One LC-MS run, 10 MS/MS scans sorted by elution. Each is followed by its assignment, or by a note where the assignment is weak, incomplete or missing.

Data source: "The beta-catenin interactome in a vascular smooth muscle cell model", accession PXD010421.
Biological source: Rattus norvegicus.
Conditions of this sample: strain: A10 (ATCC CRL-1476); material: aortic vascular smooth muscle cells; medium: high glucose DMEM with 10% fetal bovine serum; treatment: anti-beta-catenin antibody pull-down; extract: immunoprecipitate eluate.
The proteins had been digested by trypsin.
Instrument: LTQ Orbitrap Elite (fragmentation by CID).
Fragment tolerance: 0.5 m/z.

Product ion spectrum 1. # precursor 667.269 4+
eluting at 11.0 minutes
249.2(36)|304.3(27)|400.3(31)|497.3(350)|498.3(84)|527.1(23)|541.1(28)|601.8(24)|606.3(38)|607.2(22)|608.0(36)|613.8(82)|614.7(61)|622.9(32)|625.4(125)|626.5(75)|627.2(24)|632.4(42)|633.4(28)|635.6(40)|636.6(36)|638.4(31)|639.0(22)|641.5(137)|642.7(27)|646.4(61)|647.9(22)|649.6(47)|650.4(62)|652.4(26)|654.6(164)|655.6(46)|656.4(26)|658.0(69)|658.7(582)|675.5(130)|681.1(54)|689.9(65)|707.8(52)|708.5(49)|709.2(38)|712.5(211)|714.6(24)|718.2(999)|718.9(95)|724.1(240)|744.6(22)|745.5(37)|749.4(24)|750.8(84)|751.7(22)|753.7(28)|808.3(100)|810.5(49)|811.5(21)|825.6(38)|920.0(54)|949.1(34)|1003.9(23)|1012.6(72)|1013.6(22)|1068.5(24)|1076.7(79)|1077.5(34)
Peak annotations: 497.3 = y4, 625.4 = y5, 808.3 = y21(3+), 498.3 = y4 13C, 689.9 = y12(2+), 810.5 = y7, 400.3 = y3, 811.5 = y7 13C
Proposed peptides:
- EDGNEEDKENQGDETQGQQPPQR with a calcium ion in place of two protons (+37.947 Da); the site is not settled - 90%

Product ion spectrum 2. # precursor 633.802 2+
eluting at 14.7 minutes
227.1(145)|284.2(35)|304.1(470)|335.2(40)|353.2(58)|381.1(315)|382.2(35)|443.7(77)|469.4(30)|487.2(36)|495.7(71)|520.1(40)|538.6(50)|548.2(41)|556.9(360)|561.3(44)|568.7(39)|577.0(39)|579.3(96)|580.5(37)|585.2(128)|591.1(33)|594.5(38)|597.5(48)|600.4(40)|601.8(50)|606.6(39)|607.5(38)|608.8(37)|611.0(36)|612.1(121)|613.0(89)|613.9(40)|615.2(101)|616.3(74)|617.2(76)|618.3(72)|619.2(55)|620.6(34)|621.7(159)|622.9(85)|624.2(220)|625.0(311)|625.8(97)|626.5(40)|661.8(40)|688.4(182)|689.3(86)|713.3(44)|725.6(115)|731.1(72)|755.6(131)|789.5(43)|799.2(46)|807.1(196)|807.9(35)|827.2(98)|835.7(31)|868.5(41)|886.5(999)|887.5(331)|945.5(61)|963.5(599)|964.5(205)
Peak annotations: 886.5 = y8, 963.5 = b10, 304.1 = y2, 556.9 = y10(2+), 887.5 = y8 13C, 381.1 = b4, 625.0 = parent-18(2+), 964.5 = b10 13C, 688.4 = y6, 585.2 = y11(2+), 579.3 = b6, 689.3 = y6 13C, 443.7 = y8(2+), 945.5 = b10-18, 353.2 = a4, 561.3 = b6-18, 789.5 = y7, 868.5 = y8-18, 580.5 = b6 13C, 382.2 = b4 13C
Proposed peptides:
- PGPEPTPATDER - 99%
Backbone bonds with an ion: 6 of 11
Protein match: Plectin (Plec, P30427)
Protein positions: 172-183
Species: Rattus norvegicus

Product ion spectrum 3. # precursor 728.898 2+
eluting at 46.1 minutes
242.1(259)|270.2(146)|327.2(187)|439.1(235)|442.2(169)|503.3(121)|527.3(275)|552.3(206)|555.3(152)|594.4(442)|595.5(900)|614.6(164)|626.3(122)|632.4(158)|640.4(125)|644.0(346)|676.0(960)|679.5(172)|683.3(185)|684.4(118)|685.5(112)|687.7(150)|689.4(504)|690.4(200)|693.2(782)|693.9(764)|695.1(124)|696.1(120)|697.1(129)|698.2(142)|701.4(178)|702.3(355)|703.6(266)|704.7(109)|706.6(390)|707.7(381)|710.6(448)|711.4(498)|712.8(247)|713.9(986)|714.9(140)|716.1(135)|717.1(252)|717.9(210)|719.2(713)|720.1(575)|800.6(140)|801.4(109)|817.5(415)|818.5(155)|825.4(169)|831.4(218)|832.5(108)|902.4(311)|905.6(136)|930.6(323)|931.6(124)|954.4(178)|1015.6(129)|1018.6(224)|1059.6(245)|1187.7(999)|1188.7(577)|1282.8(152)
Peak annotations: 1187.7 = y10, 1188.7 = y10 13C, 689.4 = y5, 594.4 = y10(2+), 817.5 = y6, 644.0 = y11(2+), 930.6 = y7, 527.3 = b5, 1059.6 = y8, 439.1 = y3, 1018.6 = b9, 552.3 = y4, 690.4 = y5 13C, 327.2 = b3, 818.5 = y6 13C, 1282.8 = b11, 270.2 = b2, 905.6 = b8, 640.4 = b6, 931.6 = y7 13C
Proposed peptides:
- [Carbamidomethyl]-IVGAEIQHITYR - 85%
- anything else - 15%
Backbone bonds with an ion: 10 of 11
Protein match: Peroxidasin (Pxdn, A0A0G2JWB6)
Protein positions: 1018-1029
Species: Rattus norvegicus

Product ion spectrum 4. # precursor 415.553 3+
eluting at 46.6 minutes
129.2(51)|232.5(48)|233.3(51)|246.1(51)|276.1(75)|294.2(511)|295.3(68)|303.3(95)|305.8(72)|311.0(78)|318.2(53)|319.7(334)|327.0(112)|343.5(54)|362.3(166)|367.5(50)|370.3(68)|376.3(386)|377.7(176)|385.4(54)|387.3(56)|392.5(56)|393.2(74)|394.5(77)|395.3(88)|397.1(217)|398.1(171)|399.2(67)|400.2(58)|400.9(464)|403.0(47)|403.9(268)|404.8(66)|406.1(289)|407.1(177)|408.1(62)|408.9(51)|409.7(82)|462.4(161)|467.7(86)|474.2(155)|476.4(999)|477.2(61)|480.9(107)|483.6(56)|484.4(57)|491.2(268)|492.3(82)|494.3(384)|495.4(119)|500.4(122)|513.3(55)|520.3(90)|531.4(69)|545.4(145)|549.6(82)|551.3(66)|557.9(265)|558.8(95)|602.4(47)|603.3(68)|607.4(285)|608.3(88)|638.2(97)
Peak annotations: 476.4 = b8(2+), 294.2 = y2, 376.3 = a3, 319.7 = b5(2+), 607.4 = y5, 491.2 = b4, 377.7 = y6(2+), 474.2 = b4-17, 638.2 = b5, 520.3 = y4, 608.3 = y5 13C, 492.3 = b4 13C, 409.7 = parent-18(3+), 276.1 = y2-18
Proposed peptides:
- [Carbamidomethyl]-KMSSM[Oxidation]SLLFK - 65%
- KM[Carbamidomethyl]SSM[Oxidation]SLLFK - 10%
- anything else - 25%
Too few site-determining ions to place the modification firmly.

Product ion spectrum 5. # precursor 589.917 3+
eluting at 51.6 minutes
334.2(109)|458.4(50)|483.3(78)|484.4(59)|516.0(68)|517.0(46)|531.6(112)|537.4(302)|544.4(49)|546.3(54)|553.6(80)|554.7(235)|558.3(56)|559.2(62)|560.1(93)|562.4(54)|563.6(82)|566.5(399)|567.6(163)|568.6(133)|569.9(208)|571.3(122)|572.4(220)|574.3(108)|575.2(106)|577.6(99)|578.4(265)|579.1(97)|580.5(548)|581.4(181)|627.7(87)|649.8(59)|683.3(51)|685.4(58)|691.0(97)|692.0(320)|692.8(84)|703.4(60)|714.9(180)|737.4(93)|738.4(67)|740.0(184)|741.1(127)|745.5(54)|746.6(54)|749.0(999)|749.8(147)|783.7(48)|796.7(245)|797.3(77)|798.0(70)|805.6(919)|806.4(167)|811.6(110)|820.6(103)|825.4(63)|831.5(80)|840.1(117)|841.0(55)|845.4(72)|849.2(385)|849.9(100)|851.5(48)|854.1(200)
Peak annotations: 749.0 = y13(2+), 805.6 = y14(2+), 849.2 = y15(2+), 692.0 = y12(2+), 811.6 = b15(2+), 627.7 = y10(2+), 825.4 = y7, 544.4 = b11(2+)
Proposed peptides:
- ASLNGADIYSGC[Carbamidomethyl]C[Carbamidomethyl]TLK with a calcium ion in place of two protons (+37.947 Da) (unlocalised) - 30%
- anything else - 70%

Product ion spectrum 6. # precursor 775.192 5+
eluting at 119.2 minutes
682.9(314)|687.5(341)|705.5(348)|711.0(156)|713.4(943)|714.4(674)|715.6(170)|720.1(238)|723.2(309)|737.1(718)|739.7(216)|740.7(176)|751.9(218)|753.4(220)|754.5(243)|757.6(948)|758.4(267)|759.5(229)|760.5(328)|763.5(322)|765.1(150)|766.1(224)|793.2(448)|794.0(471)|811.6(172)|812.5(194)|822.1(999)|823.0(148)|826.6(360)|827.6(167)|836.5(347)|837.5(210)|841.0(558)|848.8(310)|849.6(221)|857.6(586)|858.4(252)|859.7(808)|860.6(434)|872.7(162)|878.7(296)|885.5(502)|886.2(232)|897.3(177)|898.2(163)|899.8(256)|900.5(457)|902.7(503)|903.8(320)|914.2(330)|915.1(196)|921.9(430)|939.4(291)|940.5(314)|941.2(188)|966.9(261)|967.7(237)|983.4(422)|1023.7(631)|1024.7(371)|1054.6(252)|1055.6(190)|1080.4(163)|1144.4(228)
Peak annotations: 1023.7 = b18(2+), 983.4 = b8, 705.5 = b12(2+), 966.9 = b17(2+), 1054.6 = b9, 1055.6 = b9 13C, 1080.4 = b19(2+)
Proposed peptides:
- [Carbamidomethyl]-DYIHINIGALELSANHNILQIVDVC[Carbamidomethyl]HDVEKDEK - 15%
- DYIH[Carbamidomethyl]INIGALELSANHNILQIVDVC[Carbamidomethyl]HDVEKDEK - 10%
- anything else - 75%
Too few site-determining ions to place the modification firmly.

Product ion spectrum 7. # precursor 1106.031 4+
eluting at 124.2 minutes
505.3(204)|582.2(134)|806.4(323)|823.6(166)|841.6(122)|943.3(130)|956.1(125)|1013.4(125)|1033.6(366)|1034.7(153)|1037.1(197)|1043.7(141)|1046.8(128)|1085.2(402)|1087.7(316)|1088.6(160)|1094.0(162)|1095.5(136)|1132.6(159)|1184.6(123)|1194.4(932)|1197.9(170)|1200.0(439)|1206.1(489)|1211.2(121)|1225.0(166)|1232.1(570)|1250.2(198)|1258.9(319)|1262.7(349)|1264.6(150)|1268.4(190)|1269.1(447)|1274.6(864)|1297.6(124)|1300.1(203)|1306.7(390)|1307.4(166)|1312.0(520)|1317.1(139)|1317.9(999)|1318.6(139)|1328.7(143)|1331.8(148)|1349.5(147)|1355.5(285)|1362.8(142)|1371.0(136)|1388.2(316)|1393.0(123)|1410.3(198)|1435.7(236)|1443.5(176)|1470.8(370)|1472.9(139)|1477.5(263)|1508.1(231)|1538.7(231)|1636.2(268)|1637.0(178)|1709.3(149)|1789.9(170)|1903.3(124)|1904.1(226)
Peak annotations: 1194.4 = y32(3+), 1274.6 = y34(3+), 1232.1 = y33(3+), 1206.1 = b33(3+), 1085.2 = y20-18(2+), 1033.6 = y8, 1262.7 = y10-17, 806.4 = y6, 1538.7 = y13, 505.3 = y4, 1037.1 = y19(2+), 1225.0 = b21(2+), 1094.0 = y20(2+), 1132.6 = y9, 1034.7 = y8 13C, 1709.3 = y31(2+), 582.2 = b5-18, 1297.6 = b11-17, 841.6 = b7
Proposed peptides:
- ENNIEQIYPVNAISFHNIHNTFATGGSDGFVNIWDPFNK via the M+1 peak - 35%
- ENNIEQIYPVN[Deamidated]AISFHNIHNTFATGGSDGFVNIWDPFNK - 20%
- ENNIEQIYPVNAISFHN[Deamidated]IHNTFATGGSDGFVNIWDPFNK - 15%
- ENNIEQIYPVNAISFHNIHN[Deamidated]TFATGGSDGFVNIWDPFNK - 10%
- anything else - 20%

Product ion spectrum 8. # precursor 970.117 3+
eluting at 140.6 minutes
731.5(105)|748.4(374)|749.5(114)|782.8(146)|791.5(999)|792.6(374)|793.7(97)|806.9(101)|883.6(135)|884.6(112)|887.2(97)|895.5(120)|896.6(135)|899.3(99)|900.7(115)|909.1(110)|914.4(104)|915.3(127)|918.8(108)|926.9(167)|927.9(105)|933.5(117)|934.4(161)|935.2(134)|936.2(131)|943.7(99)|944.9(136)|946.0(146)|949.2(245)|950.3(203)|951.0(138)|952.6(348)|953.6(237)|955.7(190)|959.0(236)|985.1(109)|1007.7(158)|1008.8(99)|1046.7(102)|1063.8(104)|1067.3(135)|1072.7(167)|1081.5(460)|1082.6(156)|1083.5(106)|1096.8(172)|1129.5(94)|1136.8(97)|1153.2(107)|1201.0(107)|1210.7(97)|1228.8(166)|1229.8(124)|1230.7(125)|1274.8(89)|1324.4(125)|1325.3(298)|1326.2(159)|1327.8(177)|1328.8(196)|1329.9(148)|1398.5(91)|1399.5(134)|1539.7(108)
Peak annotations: 791.5 = b13(2+), 1081.5 = y8, 748.4 = y6, 1327.8 = y10, 1228.8 = y9, 1007.7 = b16(2+), 1082.6 = y8 13C, 1229.8 = y9 13C, 895.5 = y7, 749.5 = y6 13C, 1539.7 = y12, 914.4 = b15(2+), 1046.7 = y16(2+), 899.3 = y14(2+), 1129.5 = b18(2+), 1398.5 = y22(2+)
Proposed peptides:
- IFTENIVEQPC[Carbamidomethyl]PDVFWFPIFSER plus a calcium ion in place of two protons (+37.947 Da), site not determined - 40%
- anything else - 60%

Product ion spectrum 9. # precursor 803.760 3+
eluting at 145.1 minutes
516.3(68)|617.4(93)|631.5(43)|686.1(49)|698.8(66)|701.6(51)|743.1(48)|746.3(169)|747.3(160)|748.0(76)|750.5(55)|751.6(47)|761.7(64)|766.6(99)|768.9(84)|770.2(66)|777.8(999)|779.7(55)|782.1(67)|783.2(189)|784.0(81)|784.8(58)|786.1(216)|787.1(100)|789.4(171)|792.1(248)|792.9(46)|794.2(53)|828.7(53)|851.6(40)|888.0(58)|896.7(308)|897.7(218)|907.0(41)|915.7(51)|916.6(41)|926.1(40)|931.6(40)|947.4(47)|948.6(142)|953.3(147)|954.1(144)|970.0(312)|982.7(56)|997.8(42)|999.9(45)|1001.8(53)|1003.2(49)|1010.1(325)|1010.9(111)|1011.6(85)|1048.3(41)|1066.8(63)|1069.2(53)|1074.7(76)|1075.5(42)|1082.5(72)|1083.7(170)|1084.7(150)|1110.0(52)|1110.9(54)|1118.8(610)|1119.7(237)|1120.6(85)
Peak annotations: 896.7 = b15(2+), 617.4 = y5, 516.3 = y4, 915.7 = y8, 631.5 = b5
Proposed peptides:
- [Carbamidomethyl]-LAYLLQQTDEYVANLTELVR - 35%
- anything else - 65%

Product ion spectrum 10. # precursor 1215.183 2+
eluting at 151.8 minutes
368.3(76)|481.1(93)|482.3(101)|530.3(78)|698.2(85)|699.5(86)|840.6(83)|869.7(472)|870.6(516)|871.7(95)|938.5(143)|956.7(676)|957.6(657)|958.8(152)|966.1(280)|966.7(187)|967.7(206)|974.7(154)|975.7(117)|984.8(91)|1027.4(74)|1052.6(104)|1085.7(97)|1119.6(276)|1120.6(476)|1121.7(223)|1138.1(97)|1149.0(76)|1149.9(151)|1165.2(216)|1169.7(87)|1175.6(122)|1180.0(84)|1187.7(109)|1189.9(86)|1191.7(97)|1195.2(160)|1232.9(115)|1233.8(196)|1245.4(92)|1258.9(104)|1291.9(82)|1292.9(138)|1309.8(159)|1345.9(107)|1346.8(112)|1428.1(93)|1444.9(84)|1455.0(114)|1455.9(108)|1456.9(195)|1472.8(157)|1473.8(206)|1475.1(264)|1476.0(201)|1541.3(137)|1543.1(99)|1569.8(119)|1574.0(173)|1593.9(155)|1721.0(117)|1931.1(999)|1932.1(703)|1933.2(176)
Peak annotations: 1931.1 = y16, 1932.1 = y16 13C, 870.6 = y7, 1120.6 = y9, 966.1 = y16(2+), 1475.1 = y12, 1121.7 = y9 13C, 1476.0 = y12 13C, 1233.8 = y10, 1456.9 = y12-18, 1574.0 = y13, 1309.8 = b12, 1472.8 = b13, 938.5 = b9-17, 1292.9 = b12-17, 1721.0 = y14, 1455.0 = b13-18, 1346.8 = y11, 1455.9 = b13-18 13C, 482.3 = b5-17, 1543.1 = b14-17, 871.7 = y7 13C, 1444.9 = a13, 1291.9 = b12-18, 368.3 = b4-18
Proposed peptides:
- GLNTIPLFVQLLYSPIEN[Deamidated]IQR - 50%
- GLNTIPLFVQLLYSPIENIQ[Deamidated]R - 10%
- anything else - 40%
Too few site-determining ions to place the modification firmly.